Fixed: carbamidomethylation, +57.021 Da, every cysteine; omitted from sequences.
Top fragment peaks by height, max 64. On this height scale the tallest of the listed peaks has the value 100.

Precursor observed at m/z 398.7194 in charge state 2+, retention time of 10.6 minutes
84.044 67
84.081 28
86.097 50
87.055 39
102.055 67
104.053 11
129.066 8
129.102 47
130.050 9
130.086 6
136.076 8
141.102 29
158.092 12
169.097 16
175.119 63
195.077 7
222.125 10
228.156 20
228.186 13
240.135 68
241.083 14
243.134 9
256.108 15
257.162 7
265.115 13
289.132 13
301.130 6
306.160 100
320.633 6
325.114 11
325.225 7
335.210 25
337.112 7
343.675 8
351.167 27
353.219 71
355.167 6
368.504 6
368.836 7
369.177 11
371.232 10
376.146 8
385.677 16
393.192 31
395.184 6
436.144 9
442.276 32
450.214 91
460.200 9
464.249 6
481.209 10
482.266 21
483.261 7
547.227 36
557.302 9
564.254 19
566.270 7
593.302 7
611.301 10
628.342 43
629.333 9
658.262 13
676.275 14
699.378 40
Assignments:
175.119: y(1)
442.276: y(4)
557.302: y(5)
628.342: y(6)
699.378: y(7)
169.097: b(2)
240.135: b(3)
158.092: y(1)-NH3
257.162: y(2)-NH3
306.160: y(6)-NH3++
222.125: b(3)-H2O
141.102: a(2)
Call: PAADAPVR
P(correct): 98%
Elemental formula: C34H57N11O11 | Mass error: +0.4 ppm | Share of listed intensity explained: 30% | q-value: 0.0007 | Taxon: Equus caballus | Neutral mass: 795.424 Da | Peptide ends: one end was not made by the enzyme | Order not shown by the fragments: A5-V7

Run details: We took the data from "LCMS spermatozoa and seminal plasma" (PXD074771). Taxon: Equus caballus. Paired proteomic comparison of seminal plasma and spermatozoa fractions obtained from the same ejaculates of adult stallions. The aim is to compare abundance-based functional specialization between the two semen compartments. Experimental condition: material: seminal plasma. The proteins had been digested by trypsin. Peptides were fragmented with HCD and the spectra were recorded on Q Exactive HF.